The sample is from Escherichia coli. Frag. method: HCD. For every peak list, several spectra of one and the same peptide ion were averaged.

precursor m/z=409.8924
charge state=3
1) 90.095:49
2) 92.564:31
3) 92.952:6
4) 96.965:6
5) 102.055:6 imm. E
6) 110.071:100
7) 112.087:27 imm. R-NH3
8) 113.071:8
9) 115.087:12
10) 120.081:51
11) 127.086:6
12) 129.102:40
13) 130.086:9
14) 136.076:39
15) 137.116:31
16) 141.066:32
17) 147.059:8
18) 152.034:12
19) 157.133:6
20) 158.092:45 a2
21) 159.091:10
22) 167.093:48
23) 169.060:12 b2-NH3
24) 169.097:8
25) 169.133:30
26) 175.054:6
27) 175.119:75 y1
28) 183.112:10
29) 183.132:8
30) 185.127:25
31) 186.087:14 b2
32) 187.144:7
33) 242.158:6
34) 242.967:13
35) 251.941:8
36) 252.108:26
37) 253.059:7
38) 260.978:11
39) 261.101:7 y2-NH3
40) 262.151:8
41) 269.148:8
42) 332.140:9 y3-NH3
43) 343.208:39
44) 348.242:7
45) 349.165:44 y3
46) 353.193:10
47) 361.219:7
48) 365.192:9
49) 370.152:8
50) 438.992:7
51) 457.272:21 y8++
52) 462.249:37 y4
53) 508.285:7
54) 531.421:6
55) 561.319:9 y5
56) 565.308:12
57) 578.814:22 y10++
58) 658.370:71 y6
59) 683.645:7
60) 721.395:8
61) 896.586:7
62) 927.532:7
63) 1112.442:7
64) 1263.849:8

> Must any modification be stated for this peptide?
Negative.

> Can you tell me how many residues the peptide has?
11 residues long.

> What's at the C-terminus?
R, that is, arginine.

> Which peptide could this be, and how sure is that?
1. ANEVRPVLACR, probability 0.99

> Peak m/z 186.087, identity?
m/z 186.087 represents b2, namely the first 2 residues (AN), charge 1+.

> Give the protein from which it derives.
Exoribonuclease 2 (rnb, P30850), residues 275 to 285.

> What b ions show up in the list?
b2.

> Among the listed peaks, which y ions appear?
y1, y3, y4, y5, y6, y8 and y10.